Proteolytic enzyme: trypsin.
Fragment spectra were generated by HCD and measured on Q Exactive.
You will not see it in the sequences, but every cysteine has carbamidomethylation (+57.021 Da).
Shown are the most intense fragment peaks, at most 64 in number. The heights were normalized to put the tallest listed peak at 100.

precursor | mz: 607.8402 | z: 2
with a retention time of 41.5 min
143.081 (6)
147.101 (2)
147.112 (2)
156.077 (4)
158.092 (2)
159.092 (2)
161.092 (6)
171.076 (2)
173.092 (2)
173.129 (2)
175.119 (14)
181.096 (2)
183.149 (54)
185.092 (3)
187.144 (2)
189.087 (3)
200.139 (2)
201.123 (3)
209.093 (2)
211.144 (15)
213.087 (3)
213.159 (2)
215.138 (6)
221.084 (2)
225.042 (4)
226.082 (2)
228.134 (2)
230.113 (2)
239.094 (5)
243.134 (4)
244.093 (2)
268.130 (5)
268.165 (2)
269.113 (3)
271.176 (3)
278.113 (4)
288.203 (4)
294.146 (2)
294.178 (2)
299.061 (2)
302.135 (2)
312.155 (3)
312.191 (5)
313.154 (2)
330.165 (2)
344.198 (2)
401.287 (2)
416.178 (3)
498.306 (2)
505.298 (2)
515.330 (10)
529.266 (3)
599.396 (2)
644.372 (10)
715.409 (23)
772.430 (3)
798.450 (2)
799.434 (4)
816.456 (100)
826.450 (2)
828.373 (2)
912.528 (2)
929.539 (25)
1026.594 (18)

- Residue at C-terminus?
  Arginine (R).

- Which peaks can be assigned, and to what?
  y_1 +R = 175.119 | y_2 +L = 288.203 | y_3 +I = 401.287 | y_4 +N = 515.330 | y_5 +E = 644.372 | y_6 +A = 715.409 | y_7 +T = 816.456 | y_8 +I = 929.539 | y_9 +P = 1026.594 | b_2 +ST = 189.087 | y_1-NH3 = 158.092 | y_2-NH3 = 271.176 | y_4-NH3 = 498.306 | y_7-H2O = 798.450 | y_7-NH3 = 799.434 | b_2-H2O = 171.076 | b_3-H2O = 268.130 | a_2 = 161.092 | int. TA = 173.092 | int. PI-CO = 183.149 | int. IT-CO = 187.144 | int. NI-CO = 200.139 | int. PI = 211.144 | int. IT = 215.138 | int. EN-H2O = 226.082 | int. NI = 228.134 | int. EN = 244.093 | int. TPI-H2O = 294.178 | int. TAE = 302.135 | int. TPI = 312.191 | int. TAEN = 416.178

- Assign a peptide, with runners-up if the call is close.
  STPITAENILR (confidence 99%)

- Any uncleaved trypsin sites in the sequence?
  None.

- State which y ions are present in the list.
  y1, y2, y3, y4, y5, y6, y7, y8 and y9.

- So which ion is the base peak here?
  m/z 816.456 corresponds to y_7, i.e. the last 7 residues (TAENILR), charge 1+.

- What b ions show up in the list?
  b2.